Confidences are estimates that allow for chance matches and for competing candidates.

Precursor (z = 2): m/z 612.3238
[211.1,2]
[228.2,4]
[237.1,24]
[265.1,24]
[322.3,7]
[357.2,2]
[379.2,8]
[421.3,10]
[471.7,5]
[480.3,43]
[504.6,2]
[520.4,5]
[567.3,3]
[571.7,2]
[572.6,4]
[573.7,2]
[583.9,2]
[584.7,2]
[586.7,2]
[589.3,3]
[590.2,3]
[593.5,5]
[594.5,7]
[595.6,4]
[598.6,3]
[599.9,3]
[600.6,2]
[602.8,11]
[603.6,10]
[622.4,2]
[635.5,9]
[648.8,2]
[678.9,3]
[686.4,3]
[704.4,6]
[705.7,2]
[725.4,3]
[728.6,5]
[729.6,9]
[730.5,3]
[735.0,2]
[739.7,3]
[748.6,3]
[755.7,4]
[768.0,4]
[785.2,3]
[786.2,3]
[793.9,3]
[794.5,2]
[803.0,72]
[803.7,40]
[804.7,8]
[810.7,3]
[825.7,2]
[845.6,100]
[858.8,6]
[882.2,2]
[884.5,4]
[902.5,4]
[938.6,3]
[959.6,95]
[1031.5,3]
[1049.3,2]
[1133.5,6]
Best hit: TYNPLDVVFR
Probability correct: 0.99
Mass error: -1.3 ppm
Intensity explained: 56%
Measured neutral mass: 1222.633 Da
Marked peaks: {"y2+": 322.3, "y3+": 421.3, "y4+": 520.4, "y5+": 635.5, "y6+": 748.6, "y7+": 845.6, "y8+": 959.6, "y8++": 480.3, "b2+": 265.1, "b3+": 379.2, "b5+": 589.3, "b6+": 704.4, "b8+": 902.5, "b6-H2O+": 686.4, "b8-H2O+": 884.5, "b9-H2O+": 1031.5, "a2+": 237.1}

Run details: Organism(s): Bacteroides thetaiotaomicron. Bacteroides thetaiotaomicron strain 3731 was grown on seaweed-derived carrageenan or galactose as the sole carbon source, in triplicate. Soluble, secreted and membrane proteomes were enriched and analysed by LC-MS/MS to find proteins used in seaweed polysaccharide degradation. Conditions of this sample: strain: 3731. The proteins had been digested by trypsin. Fragmentation by CID; spectra measured on LTQ Orbitrap Classic. The fragment scans are low resolution (about ±0.5 m/z).